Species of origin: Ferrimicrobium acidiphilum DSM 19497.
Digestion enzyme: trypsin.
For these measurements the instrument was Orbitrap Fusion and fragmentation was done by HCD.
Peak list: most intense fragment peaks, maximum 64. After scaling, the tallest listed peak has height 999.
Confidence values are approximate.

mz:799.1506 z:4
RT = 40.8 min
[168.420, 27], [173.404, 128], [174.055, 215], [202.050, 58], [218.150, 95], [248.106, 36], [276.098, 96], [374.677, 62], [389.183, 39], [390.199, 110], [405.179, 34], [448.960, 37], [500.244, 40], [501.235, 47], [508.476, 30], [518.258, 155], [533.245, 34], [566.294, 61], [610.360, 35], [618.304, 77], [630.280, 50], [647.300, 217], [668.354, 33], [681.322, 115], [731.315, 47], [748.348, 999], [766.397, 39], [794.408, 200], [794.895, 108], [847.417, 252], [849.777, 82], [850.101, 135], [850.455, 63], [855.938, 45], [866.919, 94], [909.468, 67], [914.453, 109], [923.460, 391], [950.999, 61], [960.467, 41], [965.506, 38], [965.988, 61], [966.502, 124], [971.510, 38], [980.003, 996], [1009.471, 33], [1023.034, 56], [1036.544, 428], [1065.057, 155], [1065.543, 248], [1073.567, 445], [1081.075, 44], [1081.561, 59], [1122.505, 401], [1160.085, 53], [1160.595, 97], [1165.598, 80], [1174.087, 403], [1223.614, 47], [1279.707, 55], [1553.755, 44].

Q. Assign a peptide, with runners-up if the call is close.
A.
* ISDIHDLPSATFGPHGSLLLGW[+31.9898]VTEQGDAK 0.90

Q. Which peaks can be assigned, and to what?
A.
mz,ion
218.150,y2
248.106,GW[+31.9898]-CO internal
276.098,GW[+31.9898] internal
374.677,y7++
389.183,LGW[+31.9898] internal
390.199,y4
500.244,y5-H2O
501.235,y5-NH3
518.258,y5
533.245,y9++
566.294,b5
618.304,y11++
630.280,y6-NH3
647.300,y6
681.322,b6
731.315,y7-NH3
748.348,y7
794.408,b7
794.895,b15++
847.417,y8
849.777,b24+++
866.919,b17++
914.453,b18-H2O++
923.460,b18++
980.003,b19++
1036.544,b20++
1065.057,b21++
1122.505,y10
1174.087,b22++
1223.614,b23++

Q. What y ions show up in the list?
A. y2, y4, y5, y6, y7, y8, y9, y10 and y11.

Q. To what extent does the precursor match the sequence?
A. The calculated m/z comes out at 799.1505, for an error of +0.2 ppm.

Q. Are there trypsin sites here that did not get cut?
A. The peptide contains none.

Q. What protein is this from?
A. Ycf48-like protein (FEAC_23920, A0A0D8FUA9), residues 319 to 348.